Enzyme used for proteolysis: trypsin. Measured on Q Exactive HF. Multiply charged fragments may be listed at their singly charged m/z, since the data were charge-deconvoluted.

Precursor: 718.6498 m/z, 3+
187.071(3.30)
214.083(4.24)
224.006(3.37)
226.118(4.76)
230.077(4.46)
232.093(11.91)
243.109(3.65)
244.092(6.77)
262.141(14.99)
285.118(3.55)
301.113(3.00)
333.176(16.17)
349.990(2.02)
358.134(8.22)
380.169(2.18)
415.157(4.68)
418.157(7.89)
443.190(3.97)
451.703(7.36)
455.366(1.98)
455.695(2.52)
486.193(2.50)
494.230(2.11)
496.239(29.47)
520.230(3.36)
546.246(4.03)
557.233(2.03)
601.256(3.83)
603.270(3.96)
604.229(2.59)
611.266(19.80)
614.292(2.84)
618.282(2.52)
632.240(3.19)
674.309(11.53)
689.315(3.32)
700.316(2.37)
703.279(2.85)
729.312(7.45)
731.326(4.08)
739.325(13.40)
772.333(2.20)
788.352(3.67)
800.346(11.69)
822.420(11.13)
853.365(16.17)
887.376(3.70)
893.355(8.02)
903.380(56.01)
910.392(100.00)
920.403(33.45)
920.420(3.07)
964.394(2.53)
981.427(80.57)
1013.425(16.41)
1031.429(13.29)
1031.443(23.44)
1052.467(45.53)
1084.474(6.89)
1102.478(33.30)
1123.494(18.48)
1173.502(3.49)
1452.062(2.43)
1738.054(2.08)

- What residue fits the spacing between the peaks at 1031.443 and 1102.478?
  Measured gap 71.035 versus residue mass 71.037: a match to alanine (A).

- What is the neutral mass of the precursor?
  (m/z − 1.00728) × 3 = 2152.928 Da.

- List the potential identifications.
  1. SGSADKGAGGDQAAAGNQDYADK (near certain, 99%)

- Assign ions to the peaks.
  y8 910.392, y9 981.427, b11 903.380, y10 1052.467, b13 1102.478, y4 496.239, b12 1031.443, y5 611.266, y11 1123.494, b12-H2O 1013.425, y3 333.176, y7 853.365, y2 262.141, y6 739.325, b3 232.093, b8 674.309, internal-NQD 358.134, y8-NH3 893.355, b5 418.157, b13-H2O 1084.474, internal-DQ 244.092, internal-GNQD 415.157, internal-GGD 230.077, b3-H2O 214.083, b9 731.326, b6 546.246, b11-H2O^2 443.190, b7 603.270, b10 788.352, internal-NQ 243.109, b4-H2O 285.118, b14 1173.502, internal-AD 187.071, internal-GDQ 301.113, y9-NH3 964.394, y8^2 455.695, b18^2 772.333